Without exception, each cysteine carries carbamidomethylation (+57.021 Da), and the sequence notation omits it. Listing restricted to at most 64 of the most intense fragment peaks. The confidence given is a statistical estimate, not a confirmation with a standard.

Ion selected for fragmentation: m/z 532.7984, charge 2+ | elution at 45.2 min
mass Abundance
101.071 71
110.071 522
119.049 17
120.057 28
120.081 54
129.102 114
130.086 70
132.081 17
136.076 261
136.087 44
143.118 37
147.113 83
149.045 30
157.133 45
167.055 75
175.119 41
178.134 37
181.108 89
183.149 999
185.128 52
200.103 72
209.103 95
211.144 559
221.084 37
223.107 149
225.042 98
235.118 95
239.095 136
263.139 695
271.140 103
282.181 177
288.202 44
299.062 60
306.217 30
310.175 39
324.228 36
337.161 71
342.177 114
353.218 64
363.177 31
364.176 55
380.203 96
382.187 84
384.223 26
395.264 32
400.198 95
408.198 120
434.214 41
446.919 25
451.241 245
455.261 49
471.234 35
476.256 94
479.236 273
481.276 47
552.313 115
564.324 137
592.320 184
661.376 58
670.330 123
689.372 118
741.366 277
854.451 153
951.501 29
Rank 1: LPLAAQAHPF
Reliability: secure
Modified residues: none | Elemental formula: C51H77N13O12 | Precursor error: +0.7 ppm | Explained intensity: 66% | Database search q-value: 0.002 | Protein: Inter alpha-trypsin inhibitor, heavy chain 4 (Itih4, A6X935) | Species: Mus musculus | Specificity: one end was not made by the enzyme
What each peak is: 183.149 a2, 263.139 y2, 211.144 b2, 110.071 H immonium, 741.366 y7, 282.181 internal-PLA, 854.451 y8, 670.330 y6, 408.198 internal-AQAH, 552.313 internal-PLAAQA, 342.177 internal-AAQA, 271.140 internal-AAQ, 209.103 internal-AH, 400.198 y3, 235.118 internal-HP, 476.256 y9^2, 181.108 internal-AH-CO, 382.187 y3-H2O, 200.103 internal-AQ, 337.161 internal-QAH, 101.071 Q immonium, 353.218 internal-PLAA, 120.081 F immonium, 185.128 internal-LA, 481.276 internal-PLAAQ, 157.133 internal-LA-CO, 434.214 internal-QAHP, 324.228 b3, 471.234 y4, 395.264 b4, 306.217 b3-H2O, 951.501 y9, 384.223 internal-LAAQ

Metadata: The sample analysed here came from Mus musculus. Conditions of this sample: strain: CD1; material: plasma; extract: heparin-bound fraction; health: normal pancreas. The digestion used trypsin. Source instrument: Q Exactive.